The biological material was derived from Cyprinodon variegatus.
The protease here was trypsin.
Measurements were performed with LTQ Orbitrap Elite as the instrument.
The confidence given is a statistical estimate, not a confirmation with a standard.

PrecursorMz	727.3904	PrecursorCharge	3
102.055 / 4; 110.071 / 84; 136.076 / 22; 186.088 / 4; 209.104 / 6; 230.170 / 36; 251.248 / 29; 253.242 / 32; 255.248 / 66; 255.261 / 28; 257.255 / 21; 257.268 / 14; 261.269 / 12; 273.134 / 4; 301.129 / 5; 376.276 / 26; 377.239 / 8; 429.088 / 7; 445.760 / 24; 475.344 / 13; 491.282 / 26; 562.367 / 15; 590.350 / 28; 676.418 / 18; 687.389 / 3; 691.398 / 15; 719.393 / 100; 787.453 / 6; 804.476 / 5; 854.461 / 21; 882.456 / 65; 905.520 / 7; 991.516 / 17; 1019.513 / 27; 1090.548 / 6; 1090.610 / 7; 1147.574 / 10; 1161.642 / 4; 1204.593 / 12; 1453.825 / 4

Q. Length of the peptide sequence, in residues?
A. Residues: 16.

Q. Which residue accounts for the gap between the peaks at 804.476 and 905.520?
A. It works out to 101.044, which fits threonine (T) (residue mass 101.048).

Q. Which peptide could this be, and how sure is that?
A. [TMT6plex]-FNVEYHAGGATQNSVK[TMT6plex]
Assignment confidence: high, 99%

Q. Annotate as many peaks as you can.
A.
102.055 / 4 immonium E; 110.071 / 84 immonium H; 136.076 / 22 immonium Y; 186.088 / 4 internal AGG; 209.104 / 6 internal HA; 230.170 / 36 tag ion; 251.248 / 29 unassigned; 253.242 / 32 unassigned; 255.248 / 66 unassigned; 255.261 / 28 unassigned; 257.255 / 21 unassigned; 257.268 / 14 unassigned; 261.269 / 12 unassigned; 273.134 / 4 internal YH-CO; 301.129 / 5 internal YH; 376.276 / 26 y1; 377.239 / 8 b1; 429.088 / 7 unassigned; 445.760 / 24 unassigned; 475.344 / 13 y2; 491.282 / 26 b2; 562.367 / 15 unassigned; 590.350 / 28 b3; 676.418 / 18 y4; 687.389 / 3 unassigned; 691.398 / 15 a4; 719.393 / 100 b4; 787.453 / 6 y5-NH3; 804.476 / 5 y5; 854.461 / 21 a5; 882.456 / 65 b5; 905.520 / 7 y6; 991.516 / 17 a6; 1019.513 / 27 b6; 1090.548 / 6 b7; 1090.610 / 7 y9; 1147.574 / 10 b8; 1161.642 / 4 y10; 1204.593 / 12 b9; 1453.825 / 4 unassigned

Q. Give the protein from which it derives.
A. Adenosine kinase (A0A3Q2DBL2), residues 82 to 97; number of other genes with the same peptide: 1.

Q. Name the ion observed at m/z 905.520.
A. The annotation at m/z 905.520 is y6, which stands for the last 6 residues (TQNSVK), charge 1+.

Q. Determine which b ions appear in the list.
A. b1, b2, b3, b4, b5, b6, b7, b8 and b9.